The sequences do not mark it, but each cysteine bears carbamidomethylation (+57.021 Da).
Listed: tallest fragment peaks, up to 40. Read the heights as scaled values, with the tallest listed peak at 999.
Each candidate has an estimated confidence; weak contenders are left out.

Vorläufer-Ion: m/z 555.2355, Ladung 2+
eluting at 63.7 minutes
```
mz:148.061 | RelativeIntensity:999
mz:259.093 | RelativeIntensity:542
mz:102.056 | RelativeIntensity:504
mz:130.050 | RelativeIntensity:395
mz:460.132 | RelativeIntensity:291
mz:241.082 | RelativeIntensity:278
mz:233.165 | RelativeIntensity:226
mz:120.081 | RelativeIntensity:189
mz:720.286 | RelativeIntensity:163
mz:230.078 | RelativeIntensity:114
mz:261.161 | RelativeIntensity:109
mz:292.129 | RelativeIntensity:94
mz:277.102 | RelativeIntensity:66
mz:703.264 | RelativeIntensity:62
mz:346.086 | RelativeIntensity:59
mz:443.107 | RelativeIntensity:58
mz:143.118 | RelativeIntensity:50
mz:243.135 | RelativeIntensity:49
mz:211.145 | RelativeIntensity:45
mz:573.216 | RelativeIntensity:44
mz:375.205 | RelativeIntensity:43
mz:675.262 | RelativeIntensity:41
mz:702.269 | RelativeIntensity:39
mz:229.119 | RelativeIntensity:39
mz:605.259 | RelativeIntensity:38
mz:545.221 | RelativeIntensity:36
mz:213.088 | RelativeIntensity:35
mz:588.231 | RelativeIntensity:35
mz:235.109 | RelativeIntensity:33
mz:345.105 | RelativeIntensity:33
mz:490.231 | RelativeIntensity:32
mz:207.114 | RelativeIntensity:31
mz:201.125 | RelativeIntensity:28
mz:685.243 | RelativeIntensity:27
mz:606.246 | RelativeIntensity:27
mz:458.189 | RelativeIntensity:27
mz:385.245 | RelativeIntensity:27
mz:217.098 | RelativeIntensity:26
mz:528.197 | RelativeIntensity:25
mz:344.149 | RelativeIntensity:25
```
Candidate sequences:
* FINDDDIEE	99%
Elemental formula: C47H68N10O21; Share of listed intensity explained: 82%; Bond coverage: 7 of 8; Protein match: Uncharacterized protein (AXG93_424s1050, A0A176WDR9); Species: Marchantia polymorpha; Neutral mass: 1108.456 Da
Fragment annotation:
```
mz:148.061 | RelativeIntensity:999 | annotation:y1
mz:259.093 | RelativeIntensity:542 | annotation:y2-H2O
mz:102.056 | RelativeIntensity:504 | annotation:Imm-E
mz:130.050 | RelativeIntensity:395 | annotation:y1-H2O
mz:460.132 | RelativeIntensity:291 | annotation:int NDDD
mz:241.082 | RelativeIntensity:278 | annotation:unassigned
mz:233.165 | RelativeIntensity:226 | annotation:a2
mz:120.081 | RelativeIntensity:189 | annotation:Imm-F
mz:720.286 | RelativeIntensity:163 | annotation:b6
mz:230.078 | RelativeIntensity:114 | annotation:int ND
mz:261.161 | RelativeIntensity:109 | annotation:b2
mz:292.129 | RelativeIntensity:94 | annotation:unassigned
mz:277.102 | RelativeIntensity:66 | annotation:y2
mz:703.264 | RelativeIntensity:62 | annotation:b6-NH3
mz:346.086 | RelativeIntensity:59 | annotation:int DDD
mz:443.107 | RelativeIntensity:58 | annotation:unassigned
mz:143.118 | RelativeIntensity:50 | annotation:unassigned
mz:243.135 | RelativeIntensity:49 | annotation:int IE
mz:211.145 | RelativeIntensity:45 | annotation:unassigned
mz:573.216 | RelativeIntensity:44 | annotation:unassigned
mz:375.205 | RelativeIntensity:43 | annotation:b3
mz:675.262 | RelativeIntensity:41 | annotation:unassigned
mz:702.269 | RelativeIntensity:39 | annotation:b6-H2O
mz:229.119 | RelativeIntensity:39 | annotation:int DI
mz:605.259 | RelativeIntensity:38 | annotation:b5
mz:545.221 | RelativeIntensity:36 | annotation:unassigned
mz:213.088 | RelativeIntensity:35 | annotation:unassigned
mz:588.231 | RelativeIntensity:35 | annotation:b5-NH3
mz:235.109 | RelativeIntensity:33 | annotation:unassigned
mz:345.105 | RelativeIntensity:33 | annotation:int NDD
mz:490.231 | RelativeIntensity:32 | annotation:b4
mz:207.114 | RelativeIntensity:31 | annotation:unassigned
mz:201.125 | RelativeIntensity:28 | annotation:int DI-CO
mz:685.243 | RelativeIntensity:27 | annotation:unassigned
mz:606.246 | RelativeIntensity:27 | annotation:unassigned
mz:458.189 | RelativeIntensity:27 | annotation:int INDD
mz:385.245 | RelativeIntensity:27 | annotation:unassigned
mz:217.098 | RelativeIntensity:26 | annotation:unassigned
mz:528.197 | RelativeIntensity:25 | annotation:unassigned
mz:344.149 | RelativeIntensity:25 | annotation:int DDI
```

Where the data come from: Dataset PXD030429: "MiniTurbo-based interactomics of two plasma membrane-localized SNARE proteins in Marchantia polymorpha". The sample under study is from Marchantia polymorpha. Protein cleavage by trypsin. Peptides were fragmented with HCD and the spectra were recorded on Q Exactive.